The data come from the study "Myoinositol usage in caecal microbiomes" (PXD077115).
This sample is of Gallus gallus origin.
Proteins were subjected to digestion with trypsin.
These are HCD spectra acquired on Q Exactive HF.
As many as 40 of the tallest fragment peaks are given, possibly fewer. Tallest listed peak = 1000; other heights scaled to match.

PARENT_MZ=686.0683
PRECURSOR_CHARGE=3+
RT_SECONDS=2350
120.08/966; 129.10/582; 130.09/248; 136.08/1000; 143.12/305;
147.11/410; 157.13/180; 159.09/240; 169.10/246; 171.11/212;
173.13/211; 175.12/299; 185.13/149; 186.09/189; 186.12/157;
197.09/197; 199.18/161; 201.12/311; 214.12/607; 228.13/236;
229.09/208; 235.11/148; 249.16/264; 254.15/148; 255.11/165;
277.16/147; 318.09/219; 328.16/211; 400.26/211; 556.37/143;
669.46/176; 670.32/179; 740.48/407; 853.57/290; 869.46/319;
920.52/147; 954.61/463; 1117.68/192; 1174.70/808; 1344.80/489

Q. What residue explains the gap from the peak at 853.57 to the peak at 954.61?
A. The match is threonine (T): gap 101.04, residue mass 101.05.

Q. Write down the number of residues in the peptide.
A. It has 20 residues.

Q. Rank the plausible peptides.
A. VNNASLIGIGYTLALRPGVK (confidence 0.99)

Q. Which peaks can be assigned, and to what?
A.
147.11 y1
400.26 y4
740.48 y7
853.57 y8
954.61 y9
1117.68 y10
1174.70 y11
1344.80 y13
214.12 b2
328.16 b3
129.10 y1-H2O
130.09 y1-NH3
197.09 b2-NH3
186.12 a2
143.12 internal IG-CO
157.13 internal LA-CO
171.11 internal IG
173.13 internal SL-CO
185.13 internal LA
186.09 internal NA
201.12 internal SL
228.13 internal GIG
229.09 internal NN
254.15 internal PGV
136.08 imm(Y)

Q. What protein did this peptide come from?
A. Non-selective voltage-gated ion channel VDAC3 (VDAC3, A0A8V0Z4P3), residues 259 to 278.

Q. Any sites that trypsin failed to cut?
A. No site was missed.

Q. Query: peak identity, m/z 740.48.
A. That peak, m/z 740.48, is y7: the last 7 residues (ALRPGVK), charge 1+.

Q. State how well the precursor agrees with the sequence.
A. The m/z should be 686.0686 in theory, so the error is -0.5 ppm.